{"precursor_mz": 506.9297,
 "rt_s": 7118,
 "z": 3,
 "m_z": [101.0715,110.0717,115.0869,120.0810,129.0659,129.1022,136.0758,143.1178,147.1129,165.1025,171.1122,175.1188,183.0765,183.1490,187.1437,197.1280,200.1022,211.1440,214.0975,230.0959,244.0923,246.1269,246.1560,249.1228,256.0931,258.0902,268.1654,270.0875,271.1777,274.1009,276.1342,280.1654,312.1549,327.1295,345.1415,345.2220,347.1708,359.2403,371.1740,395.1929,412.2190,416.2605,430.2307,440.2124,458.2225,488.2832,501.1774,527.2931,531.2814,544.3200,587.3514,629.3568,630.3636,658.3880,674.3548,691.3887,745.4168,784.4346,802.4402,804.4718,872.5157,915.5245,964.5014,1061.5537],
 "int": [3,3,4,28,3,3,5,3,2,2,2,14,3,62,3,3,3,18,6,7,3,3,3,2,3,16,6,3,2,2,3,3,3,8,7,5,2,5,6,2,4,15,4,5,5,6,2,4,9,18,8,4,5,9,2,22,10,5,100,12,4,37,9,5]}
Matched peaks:
120.08  Imm-F
691.39  y6
544.32  y5
416.26  y4
175.12  y1
804.47  y7
531.28  y9²⁺
964.50  y8
327.13  b4-H2O
345.14  b4
371.17  IPC(+57.02) internal
458.22  b5
345.22  y3
1061.55  y9
440.21  b5-H2O
527.29  y5-NH3
430.23  a5
256.09  GDT-H2O internal
244.09  b3
129.07  b2
101.07  a2
246.16  y2
274.10  GDT internal
347.17  FQA internal
674.35  y6-NH3
Plausible peptides:
1) AGDTIPC(+57.02)IFQAVAR (99%)
PTMs: carbamidomethylation on C7 | Elemental formula: C66H107N19O20S | Mass error: +0.8 ppm | Explained intensity: 35% | Bonds covered: 12 of 13 | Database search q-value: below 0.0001 | From protein: Long-chain fatty acid transport protein 1 (Slc27a1, Q60714) | Taxon: Mus musculus | Measured neutral mass: 1517.767 Da | Residues whose order the peaks leave open: A1-G2

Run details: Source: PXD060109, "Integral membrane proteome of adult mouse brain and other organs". The sample is from Mus musculus. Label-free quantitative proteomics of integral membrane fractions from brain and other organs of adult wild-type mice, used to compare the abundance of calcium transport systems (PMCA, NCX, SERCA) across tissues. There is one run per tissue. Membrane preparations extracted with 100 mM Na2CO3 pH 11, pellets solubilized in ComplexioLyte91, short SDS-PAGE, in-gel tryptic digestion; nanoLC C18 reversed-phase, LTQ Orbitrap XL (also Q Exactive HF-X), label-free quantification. The sample: genotype: wild type; material: heart; extract: integral membrane fraction (carbonate-extracted); time: adult. Digestion: trypsin.